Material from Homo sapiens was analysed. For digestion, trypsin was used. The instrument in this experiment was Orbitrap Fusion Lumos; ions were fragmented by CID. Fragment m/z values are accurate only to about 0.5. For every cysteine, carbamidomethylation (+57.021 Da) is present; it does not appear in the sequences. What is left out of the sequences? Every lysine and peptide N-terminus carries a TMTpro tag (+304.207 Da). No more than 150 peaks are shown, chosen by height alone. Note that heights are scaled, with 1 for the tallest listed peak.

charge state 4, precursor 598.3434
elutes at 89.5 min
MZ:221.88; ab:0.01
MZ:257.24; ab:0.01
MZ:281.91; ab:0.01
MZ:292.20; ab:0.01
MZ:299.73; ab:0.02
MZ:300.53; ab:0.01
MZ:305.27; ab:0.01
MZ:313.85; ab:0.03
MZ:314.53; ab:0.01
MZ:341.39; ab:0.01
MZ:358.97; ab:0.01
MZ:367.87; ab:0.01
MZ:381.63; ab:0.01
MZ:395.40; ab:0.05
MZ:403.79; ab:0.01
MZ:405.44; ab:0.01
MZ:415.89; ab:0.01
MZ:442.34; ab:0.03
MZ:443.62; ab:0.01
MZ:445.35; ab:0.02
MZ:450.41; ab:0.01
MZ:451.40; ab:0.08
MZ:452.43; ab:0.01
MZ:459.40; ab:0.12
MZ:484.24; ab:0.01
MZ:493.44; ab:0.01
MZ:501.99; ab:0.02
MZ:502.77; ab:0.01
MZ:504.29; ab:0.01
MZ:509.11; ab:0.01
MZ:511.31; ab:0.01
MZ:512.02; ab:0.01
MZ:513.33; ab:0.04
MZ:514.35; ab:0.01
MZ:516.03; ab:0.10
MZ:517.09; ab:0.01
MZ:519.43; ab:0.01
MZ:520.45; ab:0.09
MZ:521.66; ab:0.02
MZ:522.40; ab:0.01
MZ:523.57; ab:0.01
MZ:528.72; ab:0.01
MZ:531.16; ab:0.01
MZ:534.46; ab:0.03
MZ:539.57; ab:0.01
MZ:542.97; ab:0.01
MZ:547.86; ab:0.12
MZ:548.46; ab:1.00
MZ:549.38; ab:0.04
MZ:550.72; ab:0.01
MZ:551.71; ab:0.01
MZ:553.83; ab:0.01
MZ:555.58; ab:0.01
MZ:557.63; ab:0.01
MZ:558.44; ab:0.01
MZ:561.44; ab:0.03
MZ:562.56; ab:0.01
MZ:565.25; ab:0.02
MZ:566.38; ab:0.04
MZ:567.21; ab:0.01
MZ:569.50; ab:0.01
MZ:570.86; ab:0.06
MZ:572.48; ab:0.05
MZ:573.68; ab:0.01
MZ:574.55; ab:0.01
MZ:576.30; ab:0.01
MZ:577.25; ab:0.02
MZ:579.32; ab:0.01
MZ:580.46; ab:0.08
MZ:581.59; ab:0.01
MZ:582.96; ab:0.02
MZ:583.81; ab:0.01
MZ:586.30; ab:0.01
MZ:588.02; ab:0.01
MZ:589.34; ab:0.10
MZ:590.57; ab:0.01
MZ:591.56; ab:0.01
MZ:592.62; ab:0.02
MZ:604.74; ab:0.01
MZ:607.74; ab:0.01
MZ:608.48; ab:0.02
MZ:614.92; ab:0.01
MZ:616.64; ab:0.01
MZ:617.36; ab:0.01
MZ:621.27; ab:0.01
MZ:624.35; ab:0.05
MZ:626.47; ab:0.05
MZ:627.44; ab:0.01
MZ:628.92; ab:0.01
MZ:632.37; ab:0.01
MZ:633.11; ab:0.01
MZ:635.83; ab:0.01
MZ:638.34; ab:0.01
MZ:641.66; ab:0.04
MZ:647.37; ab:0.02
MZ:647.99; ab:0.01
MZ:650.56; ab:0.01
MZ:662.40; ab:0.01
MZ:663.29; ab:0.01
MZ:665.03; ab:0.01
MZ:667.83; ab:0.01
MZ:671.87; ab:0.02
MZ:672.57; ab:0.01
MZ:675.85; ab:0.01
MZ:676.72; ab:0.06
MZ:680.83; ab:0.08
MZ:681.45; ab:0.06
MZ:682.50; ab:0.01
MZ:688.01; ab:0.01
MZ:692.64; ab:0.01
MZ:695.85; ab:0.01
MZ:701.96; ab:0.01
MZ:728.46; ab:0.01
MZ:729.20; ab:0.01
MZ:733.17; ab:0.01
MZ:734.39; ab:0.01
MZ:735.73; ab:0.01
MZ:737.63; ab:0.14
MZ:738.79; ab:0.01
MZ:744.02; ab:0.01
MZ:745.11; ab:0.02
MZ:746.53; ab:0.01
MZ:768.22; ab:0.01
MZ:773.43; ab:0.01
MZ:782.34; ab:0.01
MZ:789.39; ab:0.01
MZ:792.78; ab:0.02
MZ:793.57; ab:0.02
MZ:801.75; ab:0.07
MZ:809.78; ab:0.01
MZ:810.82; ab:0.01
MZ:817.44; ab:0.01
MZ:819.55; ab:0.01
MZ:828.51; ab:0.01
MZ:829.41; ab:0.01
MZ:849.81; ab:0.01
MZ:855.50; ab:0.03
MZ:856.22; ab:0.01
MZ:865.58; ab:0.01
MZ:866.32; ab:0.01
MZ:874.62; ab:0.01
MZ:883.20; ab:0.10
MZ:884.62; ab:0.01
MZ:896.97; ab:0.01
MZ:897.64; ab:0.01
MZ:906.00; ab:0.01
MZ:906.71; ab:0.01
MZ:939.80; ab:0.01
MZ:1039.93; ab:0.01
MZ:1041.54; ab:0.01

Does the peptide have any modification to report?
No modification to report.

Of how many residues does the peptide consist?
Its length is 15 residues.

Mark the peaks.
451.40 [y1 +K] | 580.46 [y2 +E] | 681.45 [y3 +T] | 520.45 [y6++ +PNF] | 624.35 [y8++ +AH] | 737.63 [y10++ +LL] | 801.75 [y11++ +Q] | 883.20 [y12++ +Y] | 442.34 [b1 +H] | 513.33 [b2 +A] | 626.47 [b3 +L] | 313.85 [b3++] | 395.40 [b4++ +Y] | 459.40 [b5++ +Q] | 516.03 [b6++ +L] | 572.48 [b7++ +L] | 855.50 [b12++] | 452.43 [y1 isotope] | 514.35 [b2 isotope] | 581.59 [y2 isotope] | 627.44 [b3 isotope] | 682.50 [y3 isotope]

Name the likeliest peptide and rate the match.
HALYQLLAHPNFTEK
Confidence: 99%

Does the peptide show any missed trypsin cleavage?
None present.

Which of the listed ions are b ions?
b1, b2, b3, b4, b5, b6, b7 and b12.